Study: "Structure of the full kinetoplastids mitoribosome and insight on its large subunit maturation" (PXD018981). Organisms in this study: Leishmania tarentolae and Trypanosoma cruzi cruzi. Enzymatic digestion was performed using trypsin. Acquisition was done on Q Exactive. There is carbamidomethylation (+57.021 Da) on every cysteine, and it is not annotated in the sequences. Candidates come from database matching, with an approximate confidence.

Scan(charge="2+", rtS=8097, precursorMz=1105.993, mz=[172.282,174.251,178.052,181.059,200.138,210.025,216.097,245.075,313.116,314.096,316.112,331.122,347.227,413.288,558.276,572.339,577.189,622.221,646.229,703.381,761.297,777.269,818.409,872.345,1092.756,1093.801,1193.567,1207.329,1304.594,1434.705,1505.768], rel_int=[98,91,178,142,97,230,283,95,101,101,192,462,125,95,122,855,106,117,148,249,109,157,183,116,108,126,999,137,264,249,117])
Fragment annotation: 216.097 [b2], 245.075 [int(DE)], 313.116 [b3-H2O], 314.096 [b3-NH3], 316.112 [int(DEA)], 331.122 [b3], 347.227 [y3], 572.339 [y5], 577.189 [b5], 703.381 [y6], 777.269 [b7], 818.409 [y7], 872.345 [b8-H2O], 1193.567 [y10], 1304.594 [y11-NH3], 1434.705 [y12]
Matches:
- SQDMDEALQPFMDMPQSLK (0.99)
Modified residues: none; Molecular formula: C93H147N23O33S3; Calculated mass: 2209.9694 Da; Bond coverage: 9 of 18; Source protein: Chromosome passenger complex (CPC) protein INCENP N terminal (LtaPh_3539500, A0A640KUY9); Position in protein: 68-86; Protein's organism: Leishmania tarentolae; Neutral mass: 2209.971 Da